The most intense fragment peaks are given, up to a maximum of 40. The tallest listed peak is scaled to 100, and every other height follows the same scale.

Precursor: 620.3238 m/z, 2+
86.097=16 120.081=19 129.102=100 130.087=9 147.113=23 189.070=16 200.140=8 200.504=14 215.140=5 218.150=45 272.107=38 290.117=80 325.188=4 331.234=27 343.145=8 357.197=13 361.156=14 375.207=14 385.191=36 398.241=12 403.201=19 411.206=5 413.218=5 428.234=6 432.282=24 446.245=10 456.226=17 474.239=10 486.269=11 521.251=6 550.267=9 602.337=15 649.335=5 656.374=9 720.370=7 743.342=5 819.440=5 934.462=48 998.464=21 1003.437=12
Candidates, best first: {"IKDYAVNM[+15.9949]AAK": 0.99}
Chemical formula: C54H90N14O17S
Theoretical neutral mass: 1238.6329 Da
Explained intensity: 42%
Source protein: Protein translocase subunit SecD (secD, A0A0B7H0V4)
Precursor neutral mass: 1238.633 Da
Stretches of unproven order: I1-K2, D3-Y4, N7-A9
Assignments: imm(L/I) = 86.097, y1-18 = 129.102, y1-17 = 130.087, y1 = 147.113, y2-18 = 200.140, y2 = 218.150, y5-64 = 486.269, y5 = 550.267, y6 = 649.335, y7-64 = 656.374, y7 = 720.370, y8-64 = 819.440, y9-64 = 934.462, y9 = 998.464

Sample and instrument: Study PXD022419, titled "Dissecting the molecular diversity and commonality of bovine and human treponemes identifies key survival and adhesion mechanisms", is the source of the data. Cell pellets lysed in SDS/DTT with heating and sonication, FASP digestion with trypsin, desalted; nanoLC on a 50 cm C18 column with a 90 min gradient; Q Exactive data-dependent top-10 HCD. The sample: organism: Treponema phagedenis; material: cell pellet. The digestion used trypsin. Mass spectrometer used: Q Exactive.